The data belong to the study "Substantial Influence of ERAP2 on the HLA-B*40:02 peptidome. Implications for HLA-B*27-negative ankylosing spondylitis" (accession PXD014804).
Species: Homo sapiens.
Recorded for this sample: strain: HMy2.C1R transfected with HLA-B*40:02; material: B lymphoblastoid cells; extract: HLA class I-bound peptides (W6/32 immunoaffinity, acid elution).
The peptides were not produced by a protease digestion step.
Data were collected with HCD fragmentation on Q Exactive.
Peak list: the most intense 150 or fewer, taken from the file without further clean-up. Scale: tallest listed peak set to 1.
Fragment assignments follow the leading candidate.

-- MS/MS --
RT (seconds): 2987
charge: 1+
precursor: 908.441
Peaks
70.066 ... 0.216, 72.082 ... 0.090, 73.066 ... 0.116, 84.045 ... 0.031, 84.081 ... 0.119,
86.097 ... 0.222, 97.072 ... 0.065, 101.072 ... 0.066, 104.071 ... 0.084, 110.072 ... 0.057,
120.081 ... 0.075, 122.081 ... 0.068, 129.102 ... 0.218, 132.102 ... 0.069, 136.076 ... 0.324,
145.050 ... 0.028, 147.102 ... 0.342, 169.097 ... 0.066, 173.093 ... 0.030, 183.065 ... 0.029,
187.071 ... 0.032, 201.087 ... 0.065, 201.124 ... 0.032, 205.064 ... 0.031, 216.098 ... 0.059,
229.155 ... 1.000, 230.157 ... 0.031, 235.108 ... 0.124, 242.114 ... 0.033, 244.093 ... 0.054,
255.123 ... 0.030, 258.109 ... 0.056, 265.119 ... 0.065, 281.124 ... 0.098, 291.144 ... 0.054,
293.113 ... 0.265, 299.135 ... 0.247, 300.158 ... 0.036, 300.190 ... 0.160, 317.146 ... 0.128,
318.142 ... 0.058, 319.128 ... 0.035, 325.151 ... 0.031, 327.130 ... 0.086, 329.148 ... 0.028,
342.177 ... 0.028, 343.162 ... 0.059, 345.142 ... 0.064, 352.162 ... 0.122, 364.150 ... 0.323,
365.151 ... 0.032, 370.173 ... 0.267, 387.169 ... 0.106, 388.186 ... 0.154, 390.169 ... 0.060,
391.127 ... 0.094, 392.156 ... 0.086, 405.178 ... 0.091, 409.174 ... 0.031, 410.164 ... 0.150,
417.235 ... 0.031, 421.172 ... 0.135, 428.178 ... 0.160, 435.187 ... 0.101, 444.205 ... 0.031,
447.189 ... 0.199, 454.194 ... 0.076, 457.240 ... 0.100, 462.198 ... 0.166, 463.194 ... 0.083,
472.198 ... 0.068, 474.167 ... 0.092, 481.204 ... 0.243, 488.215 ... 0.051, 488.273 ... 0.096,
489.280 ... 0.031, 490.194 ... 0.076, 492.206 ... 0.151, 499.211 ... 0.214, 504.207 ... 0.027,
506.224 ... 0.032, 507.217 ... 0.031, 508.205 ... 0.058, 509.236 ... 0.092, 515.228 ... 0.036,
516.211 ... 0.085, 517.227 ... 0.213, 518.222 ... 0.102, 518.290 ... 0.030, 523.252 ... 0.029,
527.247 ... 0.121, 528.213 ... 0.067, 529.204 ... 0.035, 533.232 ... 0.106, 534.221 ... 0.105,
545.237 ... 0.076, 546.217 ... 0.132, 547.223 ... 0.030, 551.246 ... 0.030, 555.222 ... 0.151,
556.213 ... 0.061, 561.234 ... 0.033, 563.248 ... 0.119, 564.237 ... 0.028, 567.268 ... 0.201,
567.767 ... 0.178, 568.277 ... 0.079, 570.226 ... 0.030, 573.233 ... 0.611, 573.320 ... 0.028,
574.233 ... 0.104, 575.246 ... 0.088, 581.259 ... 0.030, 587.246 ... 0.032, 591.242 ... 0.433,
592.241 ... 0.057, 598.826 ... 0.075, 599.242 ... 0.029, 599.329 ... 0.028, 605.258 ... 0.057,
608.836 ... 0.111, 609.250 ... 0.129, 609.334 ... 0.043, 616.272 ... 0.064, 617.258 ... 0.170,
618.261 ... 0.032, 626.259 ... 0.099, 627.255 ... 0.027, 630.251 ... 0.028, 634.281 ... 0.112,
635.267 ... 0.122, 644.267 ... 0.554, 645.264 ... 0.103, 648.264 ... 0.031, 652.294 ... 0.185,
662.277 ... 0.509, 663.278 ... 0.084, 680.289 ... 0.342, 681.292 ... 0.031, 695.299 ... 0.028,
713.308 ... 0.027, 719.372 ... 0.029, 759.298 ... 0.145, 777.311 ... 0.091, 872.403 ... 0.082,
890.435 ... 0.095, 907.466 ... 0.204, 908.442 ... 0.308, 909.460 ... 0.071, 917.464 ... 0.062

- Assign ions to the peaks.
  [(132.10, "y1 +L"), (229.16, "y2 +P"), (300.19, "y3 +A"), (488.27, "y5 +ST"), (293.11, "b2 +YE"), (364.15, "b3 +A"), (421.17, "b4 +G"), (508.21, "b5 +S"), (609.25, "b6 +T"), (680.29, "b7 +A"), (490.19, "b5-H2O"), (591.24, "b6-H2O"), (662.28, "b7-H2O"), (265.12, "a2"), (581.26, "a6"), (652.29, "a7"), (890.44, "p-H2O"), (908.44, "p"), (216.10, "internal-AGS"), (258.11, "internal-EAG"), (317.15, "internal-AGST"), (345.14, "internal-EAGS"), (70.07, "Imm-P"), (84.05, "Imm-E-H2O"), (86.10, "Imm-L/I"), (136.08, "Imm-Y"), (230.16, "y2 iso1"), (365.15, "b3 iso1"), (489.28, "y5 iso1"), (592.24, "b6-H2O iso1"), (663.28, "b7-H2O iso1"), (681.29, "b7 iso1")]

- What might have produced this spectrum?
  YEAGSTAPL
How sure: high